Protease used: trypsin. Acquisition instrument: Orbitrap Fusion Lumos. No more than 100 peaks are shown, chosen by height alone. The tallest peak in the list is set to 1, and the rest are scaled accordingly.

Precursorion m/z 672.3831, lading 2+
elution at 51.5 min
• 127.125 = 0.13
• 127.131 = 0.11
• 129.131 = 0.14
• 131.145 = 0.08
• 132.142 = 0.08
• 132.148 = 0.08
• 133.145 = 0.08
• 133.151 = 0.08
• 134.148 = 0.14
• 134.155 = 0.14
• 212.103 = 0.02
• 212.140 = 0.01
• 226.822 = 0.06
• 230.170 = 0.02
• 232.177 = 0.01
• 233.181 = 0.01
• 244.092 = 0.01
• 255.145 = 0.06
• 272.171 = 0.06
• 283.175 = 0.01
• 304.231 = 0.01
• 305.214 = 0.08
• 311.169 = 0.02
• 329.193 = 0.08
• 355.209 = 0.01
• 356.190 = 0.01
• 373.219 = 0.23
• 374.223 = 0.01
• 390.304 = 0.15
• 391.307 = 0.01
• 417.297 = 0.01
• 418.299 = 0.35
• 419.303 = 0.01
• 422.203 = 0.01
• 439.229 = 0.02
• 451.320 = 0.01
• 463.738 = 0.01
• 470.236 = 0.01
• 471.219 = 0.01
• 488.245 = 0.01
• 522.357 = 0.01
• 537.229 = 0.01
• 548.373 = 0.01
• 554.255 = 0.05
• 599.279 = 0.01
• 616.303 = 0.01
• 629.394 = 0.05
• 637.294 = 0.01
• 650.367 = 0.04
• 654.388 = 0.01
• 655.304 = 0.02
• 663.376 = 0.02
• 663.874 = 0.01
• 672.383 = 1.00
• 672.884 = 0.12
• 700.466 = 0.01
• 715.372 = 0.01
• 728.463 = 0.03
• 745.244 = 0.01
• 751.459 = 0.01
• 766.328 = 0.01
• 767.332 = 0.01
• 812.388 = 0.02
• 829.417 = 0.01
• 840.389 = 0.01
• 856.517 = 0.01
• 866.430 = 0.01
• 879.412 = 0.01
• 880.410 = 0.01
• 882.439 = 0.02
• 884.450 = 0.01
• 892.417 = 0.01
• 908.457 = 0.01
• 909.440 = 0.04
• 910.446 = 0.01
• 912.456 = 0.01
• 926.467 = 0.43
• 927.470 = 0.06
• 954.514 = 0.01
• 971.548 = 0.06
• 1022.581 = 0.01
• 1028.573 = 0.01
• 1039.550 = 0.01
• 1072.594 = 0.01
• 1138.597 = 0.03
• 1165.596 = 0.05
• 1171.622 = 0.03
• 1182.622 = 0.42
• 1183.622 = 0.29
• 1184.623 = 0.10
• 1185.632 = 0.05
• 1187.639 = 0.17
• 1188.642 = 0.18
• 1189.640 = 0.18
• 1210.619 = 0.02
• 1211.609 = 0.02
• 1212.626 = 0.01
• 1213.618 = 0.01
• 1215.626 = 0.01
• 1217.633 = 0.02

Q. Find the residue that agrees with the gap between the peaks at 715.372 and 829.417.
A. Delta = 114.045; match: asparagine (N) (residue mass 114.043).

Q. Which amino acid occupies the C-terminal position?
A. Arginine, written R.

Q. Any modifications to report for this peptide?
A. Yes, namely a TMTpro tag on the N-terminus.

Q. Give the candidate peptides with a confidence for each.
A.
#1 (+304.21)-IPNVQDTPR	very strong, 99%

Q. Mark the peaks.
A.
672.383,parent++
926.467,y_8
418.299,b_1
373.219,y_3
390.304,a_1
134.148,reporter ion
129.131,reporter ion
134.155,reporter ion
127.125,reporter ion
672.884,parent++ 13C
127.131,reporter ion
132.142,reporter ion
133.145,reporter ion
132.148,reporter ion
133.151,reporter ion
131.145,reporter ion
305.214,cleaved tag
255.145,y_2-NH3
971.548,b_6
272.171,y_2
927.470,y_8 13C
629.394,b_3
554.255,internal PNVQD
909.440,y_8-NH3
728.463,b_4
655.304,internal PNVQDT
439.229,internal PNVQ
663.376,parent-H2O++
311.169,internal PNV
212.103,internal PN
812.388,y_7-NH3
616.303,y_5
356.190,y_3-NH3
856.517,b_5
663.874,parent-H2O++ 13C
419.303,b_1 13C
1072.594,b_7
829.417,y_7
488.245,y_4
715.372,y_6
908.457,y_8-H2O
374.223,y_3 13C
471.219,y_4-NH3
355.209,y_3-H2O
463.738,y_8++
391.307,a_1 13C
470.236,y_4-H2O
700.466,a_4
244.092,internal QD
599.279,y_5-NH3
910.446,y_8-NH3 13C
954.514,b_6-NH3

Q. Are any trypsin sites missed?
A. None.

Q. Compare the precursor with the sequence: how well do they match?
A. From the calculated m/z, 672.3838, an error of -1.0 ppm follows.

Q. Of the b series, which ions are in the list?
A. b1, b3, b4, b5, b6 and b7.

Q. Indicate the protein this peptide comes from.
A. Xanthine dehydrogenase, C-terminal subunit (xdhB, Q6MJY2), residues 698 to 706.